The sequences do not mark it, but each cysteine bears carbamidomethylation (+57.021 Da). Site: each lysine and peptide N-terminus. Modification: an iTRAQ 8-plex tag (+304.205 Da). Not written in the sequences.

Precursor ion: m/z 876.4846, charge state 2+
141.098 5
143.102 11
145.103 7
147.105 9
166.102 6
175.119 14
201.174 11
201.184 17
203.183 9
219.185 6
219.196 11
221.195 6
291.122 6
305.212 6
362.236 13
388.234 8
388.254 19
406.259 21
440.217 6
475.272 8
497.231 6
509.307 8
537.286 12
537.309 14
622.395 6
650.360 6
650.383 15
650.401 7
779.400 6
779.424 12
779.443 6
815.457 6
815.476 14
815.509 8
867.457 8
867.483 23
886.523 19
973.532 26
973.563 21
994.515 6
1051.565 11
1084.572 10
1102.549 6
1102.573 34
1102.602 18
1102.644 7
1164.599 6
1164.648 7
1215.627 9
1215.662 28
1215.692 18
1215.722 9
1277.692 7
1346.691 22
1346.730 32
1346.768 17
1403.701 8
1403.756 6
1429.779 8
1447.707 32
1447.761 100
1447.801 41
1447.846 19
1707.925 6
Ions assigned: 175.119 = y1 | 305.212 = tag ion | 406.259 = b1 | 475.272 = y4 | 509.307 = a2 | 537.309 = b2 | 622.395 = a3 | 650.383 = b3 | 779.424 = b4 | 815.476 = y8 | 867.483 = parent-H2O++ | 886.523 = y9 | 973.532 = y10 | 994.515 = b7 | 1084.572 = y11-H2O | 1102.573 = y11 | 1215.662 = y12 | 1277.692 = b10 | 1346.691 = y13
Plausible peptides:
- TMLESAGGLIQTAR (0.99)
PTMs: only the fixed ones | Chemical formula: C67[13C]7H130N21[15N]O24S | Precursor error: -0.4 ppm | Matched intensity: 33% | Cleavages seen: 9 of 13 | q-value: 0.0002

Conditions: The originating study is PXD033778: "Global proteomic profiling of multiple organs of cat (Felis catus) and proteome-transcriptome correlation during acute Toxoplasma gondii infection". The biological material was derived from Felis catus. Recorded for this sample: time: 7 days post-infection. The proteins were cleaved with trypsin. The mass spectrometer used for acquisition was TripleTOF 5600.